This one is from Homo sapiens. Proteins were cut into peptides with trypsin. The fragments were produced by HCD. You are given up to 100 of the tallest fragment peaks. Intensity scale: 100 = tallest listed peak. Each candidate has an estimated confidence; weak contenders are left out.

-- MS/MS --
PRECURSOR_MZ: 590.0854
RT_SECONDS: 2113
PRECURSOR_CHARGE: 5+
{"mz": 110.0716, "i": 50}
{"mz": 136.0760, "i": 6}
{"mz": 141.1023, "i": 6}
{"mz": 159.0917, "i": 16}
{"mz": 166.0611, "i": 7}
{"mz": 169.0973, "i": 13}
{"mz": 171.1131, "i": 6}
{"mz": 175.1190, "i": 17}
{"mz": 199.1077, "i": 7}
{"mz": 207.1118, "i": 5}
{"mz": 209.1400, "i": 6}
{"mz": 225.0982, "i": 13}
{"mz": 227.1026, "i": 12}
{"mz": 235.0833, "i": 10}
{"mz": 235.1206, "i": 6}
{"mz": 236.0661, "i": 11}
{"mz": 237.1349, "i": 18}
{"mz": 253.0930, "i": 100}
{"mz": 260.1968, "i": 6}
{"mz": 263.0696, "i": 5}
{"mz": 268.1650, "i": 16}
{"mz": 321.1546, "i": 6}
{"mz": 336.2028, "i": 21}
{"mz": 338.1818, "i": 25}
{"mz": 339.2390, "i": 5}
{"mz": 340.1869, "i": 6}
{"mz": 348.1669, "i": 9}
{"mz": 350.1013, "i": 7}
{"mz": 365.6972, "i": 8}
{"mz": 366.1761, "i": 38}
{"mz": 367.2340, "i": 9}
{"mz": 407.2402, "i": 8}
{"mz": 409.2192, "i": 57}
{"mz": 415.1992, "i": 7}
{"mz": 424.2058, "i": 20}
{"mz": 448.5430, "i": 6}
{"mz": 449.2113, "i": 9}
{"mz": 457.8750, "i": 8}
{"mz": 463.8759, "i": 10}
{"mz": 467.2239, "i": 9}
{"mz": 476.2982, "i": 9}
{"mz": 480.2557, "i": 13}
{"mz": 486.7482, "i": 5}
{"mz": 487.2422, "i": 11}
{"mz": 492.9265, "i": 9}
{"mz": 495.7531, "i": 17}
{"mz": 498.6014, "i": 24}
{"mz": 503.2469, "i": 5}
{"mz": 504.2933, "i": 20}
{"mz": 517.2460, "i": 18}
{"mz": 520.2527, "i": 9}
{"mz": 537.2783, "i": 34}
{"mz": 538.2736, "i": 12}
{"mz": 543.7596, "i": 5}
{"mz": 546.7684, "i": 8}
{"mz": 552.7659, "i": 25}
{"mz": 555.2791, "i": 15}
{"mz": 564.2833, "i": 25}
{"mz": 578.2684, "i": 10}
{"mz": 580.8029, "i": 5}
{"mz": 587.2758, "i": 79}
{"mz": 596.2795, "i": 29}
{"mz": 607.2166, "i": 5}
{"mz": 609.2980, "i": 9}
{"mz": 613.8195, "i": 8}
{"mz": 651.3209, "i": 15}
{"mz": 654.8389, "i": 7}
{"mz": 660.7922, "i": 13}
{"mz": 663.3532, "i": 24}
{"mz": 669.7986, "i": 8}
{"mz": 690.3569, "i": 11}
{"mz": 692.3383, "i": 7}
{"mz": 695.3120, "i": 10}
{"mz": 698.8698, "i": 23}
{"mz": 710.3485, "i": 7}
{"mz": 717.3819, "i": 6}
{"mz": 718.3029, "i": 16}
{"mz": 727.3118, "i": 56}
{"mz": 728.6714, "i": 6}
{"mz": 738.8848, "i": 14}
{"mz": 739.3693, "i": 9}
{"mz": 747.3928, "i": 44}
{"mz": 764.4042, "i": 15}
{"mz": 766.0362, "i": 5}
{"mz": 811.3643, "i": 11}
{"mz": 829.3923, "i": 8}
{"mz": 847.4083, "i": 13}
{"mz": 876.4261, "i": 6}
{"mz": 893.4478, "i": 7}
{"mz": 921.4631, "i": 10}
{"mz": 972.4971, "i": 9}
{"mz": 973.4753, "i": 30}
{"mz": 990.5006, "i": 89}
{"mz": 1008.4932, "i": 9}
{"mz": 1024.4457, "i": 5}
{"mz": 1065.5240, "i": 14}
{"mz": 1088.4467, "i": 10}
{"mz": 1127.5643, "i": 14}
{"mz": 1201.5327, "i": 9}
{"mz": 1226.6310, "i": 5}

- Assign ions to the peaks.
  m/z 110.07: imm(H)
m/z 136.08: imm(Y)
m/z 141.10: int PA-CO
m/z 159.09: imm(W)
m/z 169.10: int PA
m/z 171.11: int AV
m/z 175.12: y1
m/z 199.11: int PE-CO
m/z 209.14: int VH-CO
m/z 225.10: a2
m/z 227.10: int PE
m/z 235.08: b2-H2O
m/z 235.12: int HP
m/z 237.13: int VH
m/z 253.09: b2
m/z 263.07: int M[+15.9949]D
m/z 268.17: int PAV
m/z 321.15: y2-NH3
m/z 336.20: int VVH
m/z 338.18: y2
m/z 340.19: int PEL
m/z 348.17: b3-H2O
m/z 350.10: int SM[+15.9949]D
m/z 366.18: b3
m/z 367.23: int PAVV
m/z 407.24: int AVVH
m/z 409.22: y3
m/z 415.20: b8-H2O²⁺
m/z 424.21: b8²⁺
m/z 449.21: b4-H2O
m/z 467.22: b4
m/z 480.26: y4
m/z 486.75: y9-H2O²⁺
m/z 487.24: y9-NH3²⁺
m/z 495.75: y9²⁺
m/z 498.60: y14³⁺
m/z 504.29: int PAVVH
m/z 517.25: b9²⁺
m/z 520.25: b5-H2O
m/z 537.28: y5
m/z 543.76: b10-H2O²⁺
m/z 552.77: b10²⁺
m/z 555.28: y10-H2O²⁺
m/z 564.28: y10²⁺
m/z 587.28: b11-H2O²⁺
m/z 596.28: b11²⁺
m/z 609.30: b6
m/z 613.82: y11²⁺
m/z 651.32: y6
m/z 654.84: y12-NH3²⁺
m/z 660.79: b12-H2O²⁺
m/z 663.35: y12²⁺
m/z 669.80: b12²⁺
m/z 690.36: y13-NH3²⁺
m/z 692.34: b7-H2O
m/z 698.87: y13²⁺
m/z 710.35: b7
m/z 718.30: b13-H2O²⁺
m/z 727.31: b13²⁺
m/z 738.88: y14-NH3²⁺
m/z 747.39: y14²⁺
m/z 764.40: y7
m/z 766.04: b21³⁺
m/z 811.36: b15²⁺
m/z 829.39: b8-H2O
m/z 847.41: b8
m/z 876.43: y8-NH3
m/z 893.45: y8
m/z 972.50: y9-H2O
m/z 973.48: y9-NH3
m/z 990.50: y9
m/z 1127.56: y10
m/z 1226.63: y11

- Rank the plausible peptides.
  DHLTAATHWASM[+15.9949]DPAVVHPELNGAAYR (near certain, 99%)

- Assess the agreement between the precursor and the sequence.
  Taking 590.0849 as the calculated m/z, the error equals +0.9 ppm.

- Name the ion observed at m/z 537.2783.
  The peak at m/z 537.2783 is y5: the last 5 residues (GAAYR), charge 1+.